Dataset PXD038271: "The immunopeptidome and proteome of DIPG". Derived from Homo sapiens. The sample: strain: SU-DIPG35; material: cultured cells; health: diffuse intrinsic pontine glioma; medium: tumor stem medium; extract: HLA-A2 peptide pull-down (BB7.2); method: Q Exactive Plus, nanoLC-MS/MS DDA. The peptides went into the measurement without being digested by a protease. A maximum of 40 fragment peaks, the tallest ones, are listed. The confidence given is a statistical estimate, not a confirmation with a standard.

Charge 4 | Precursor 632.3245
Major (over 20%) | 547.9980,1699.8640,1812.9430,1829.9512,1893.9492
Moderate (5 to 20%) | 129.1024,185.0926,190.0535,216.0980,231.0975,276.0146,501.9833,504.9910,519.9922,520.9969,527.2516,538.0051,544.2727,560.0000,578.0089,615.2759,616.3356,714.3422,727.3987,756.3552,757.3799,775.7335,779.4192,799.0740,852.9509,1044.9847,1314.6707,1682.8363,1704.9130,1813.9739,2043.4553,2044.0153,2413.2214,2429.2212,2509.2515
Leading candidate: PSQSTNVLGEAKKLNESQAPKADN (very likely, 90%)
Molecular formula: C105H176N32O40
Bond coverage: 8 of 23
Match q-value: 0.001
Protein's organism: Staphylococcus aureus
Observed mass: 2525.269 Da
Annotated peaks:
mz,ion
185.09,b2
216.10,int SQ
527.25,y5-NH3
544.27,y5
615.28,b6
714.34,b7
727.40,b14++
1314.67,y12
1682.84,y16-NH3
1699.86,y16
1812.94,y17
1893.95,b18-H2O
2429.22,y23